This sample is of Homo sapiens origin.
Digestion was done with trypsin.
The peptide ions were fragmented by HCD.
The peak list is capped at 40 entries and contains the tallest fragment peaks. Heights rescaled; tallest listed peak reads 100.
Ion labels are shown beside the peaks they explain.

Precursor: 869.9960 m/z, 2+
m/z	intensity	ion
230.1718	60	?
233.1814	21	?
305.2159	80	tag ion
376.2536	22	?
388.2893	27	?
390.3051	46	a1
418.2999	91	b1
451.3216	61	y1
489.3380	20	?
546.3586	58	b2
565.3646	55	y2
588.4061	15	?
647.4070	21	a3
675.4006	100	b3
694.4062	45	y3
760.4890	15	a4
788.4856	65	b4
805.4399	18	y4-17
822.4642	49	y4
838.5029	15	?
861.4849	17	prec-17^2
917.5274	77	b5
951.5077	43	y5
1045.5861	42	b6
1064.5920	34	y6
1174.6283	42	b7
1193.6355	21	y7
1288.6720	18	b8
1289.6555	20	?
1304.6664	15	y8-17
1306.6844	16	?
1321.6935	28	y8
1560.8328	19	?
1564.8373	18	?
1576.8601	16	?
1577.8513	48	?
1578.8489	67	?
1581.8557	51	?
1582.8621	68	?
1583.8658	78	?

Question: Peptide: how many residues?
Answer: Number of residues: 9.

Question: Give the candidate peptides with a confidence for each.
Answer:
* [+304.2071]-LQELEQENK[+304.2071] | 0.99

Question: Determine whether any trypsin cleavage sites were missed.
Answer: No site was missed.